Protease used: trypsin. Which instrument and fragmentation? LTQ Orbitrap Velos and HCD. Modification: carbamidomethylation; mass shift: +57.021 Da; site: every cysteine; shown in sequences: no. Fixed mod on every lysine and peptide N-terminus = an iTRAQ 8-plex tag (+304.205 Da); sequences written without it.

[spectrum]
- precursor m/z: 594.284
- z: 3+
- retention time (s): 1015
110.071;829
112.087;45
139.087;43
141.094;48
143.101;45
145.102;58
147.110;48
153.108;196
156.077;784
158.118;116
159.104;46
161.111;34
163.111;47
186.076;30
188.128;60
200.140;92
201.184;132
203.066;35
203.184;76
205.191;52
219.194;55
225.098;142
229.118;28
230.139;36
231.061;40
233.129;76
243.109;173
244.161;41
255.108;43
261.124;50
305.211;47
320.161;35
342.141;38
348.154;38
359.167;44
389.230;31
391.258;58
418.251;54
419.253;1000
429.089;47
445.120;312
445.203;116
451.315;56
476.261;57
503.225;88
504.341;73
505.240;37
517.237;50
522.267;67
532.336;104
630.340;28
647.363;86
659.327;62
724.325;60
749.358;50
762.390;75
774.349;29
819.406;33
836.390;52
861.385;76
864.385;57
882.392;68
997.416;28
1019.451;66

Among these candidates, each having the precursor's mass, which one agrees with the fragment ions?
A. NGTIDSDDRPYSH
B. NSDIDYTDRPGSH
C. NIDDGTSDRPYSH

(C)

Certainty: confident, 99%
Labelled peaks: [(419.253, "b1"), (110.071, "imm H"), (156.077, "y1"), (243.109, "y2"), (225.098, "y2-H2O"), (532.336, "b2"), (503.225, "y4"), (647.363, "b3"), (233.129, "internal PY-CO"), (861.385, "y7"), (762.390, "b4"), (504.341, "a2"), (1019.451, "y9"), (659.327, "y5"), (391.258, "a1"), (261.124, "internal PY"), (305.211, "whole tag"), (112.087, "imm R-NH3"), (359.167, "internal SDR"), (231.061, "internal DD"), (348.154, "internal PYS"), (203.066, "internal SD"), (819.406, "b5"), (774.349, "y6"), (630.340, "b3-NH3"), (229.118, "internal ID")]